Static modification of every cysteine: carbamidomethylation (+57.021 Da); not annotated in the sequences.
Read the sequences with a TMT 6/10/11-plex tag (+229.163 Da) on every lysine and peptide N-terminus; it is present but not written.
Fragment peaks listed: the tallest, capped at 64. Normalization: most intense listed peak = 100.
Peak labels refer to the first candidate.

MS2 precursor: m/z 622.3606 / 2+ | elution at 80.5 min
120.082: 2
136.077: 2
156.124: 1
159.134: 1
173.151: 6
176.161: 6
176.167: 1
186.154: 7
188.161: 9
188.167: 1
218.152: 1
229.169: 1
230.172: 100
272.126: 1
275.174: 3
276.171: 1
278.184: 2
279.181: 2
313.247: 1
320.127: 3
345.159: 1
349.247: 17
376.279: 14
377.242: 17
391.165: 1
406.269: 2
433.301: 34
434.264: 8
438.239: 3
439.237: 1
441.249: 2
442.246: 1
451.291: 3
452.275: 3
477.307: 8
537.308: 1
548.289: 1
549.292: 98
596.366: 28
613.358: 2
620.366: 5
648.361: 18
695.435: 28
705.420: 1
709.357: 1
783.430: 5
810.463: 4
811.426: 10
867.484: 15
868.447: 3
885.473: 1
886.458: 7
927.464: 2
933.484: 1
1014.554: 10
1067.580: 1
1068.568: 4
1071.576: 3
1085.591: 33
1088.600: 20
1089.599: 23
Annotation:
230.17 cleaved tag
549.29 b3
433.30 y2
596.37 y3
695.44 y4
648.36 b4
377.24 b1
349.25 a1
867.48 y6
376.28 y1
811.43 b5
434.26 b2
783.43 a5
620.37 a4
810.46 y5
868.45 b6
136.08 imm. Y
120.08 imm. F
613.36 precursor-H2O(2+)
406.27 a2
272.13 int(GDV)
Call: FGDVYGK
Probability: 99%
Could also be: -
Elemental formula: C53[13C]8H92N10[15N]2O15 | Precursor mass error: +4.2 ppm | Matched intensity: 70% | Source protein: 4Fe-4S ferredoxin-type domain-containing protein (Dhaf_3083, B8G045) | Residues: 26-32 | Organism: Desulfitobacterium hafniense

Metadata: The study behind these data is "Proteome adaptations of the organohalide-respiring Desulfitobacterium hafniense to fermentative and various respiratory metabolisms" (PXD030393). This one is from Desulfitobacterium hafniense DCB-2. Sample details: strain: DCB-2; material: cells; extract: OFF-Gel peptide fraction; fraction: 06. The enzyme used for digestion was trypsin. Mass spectrometer Orbitrap Fusion Lumos, fragmentation HCD.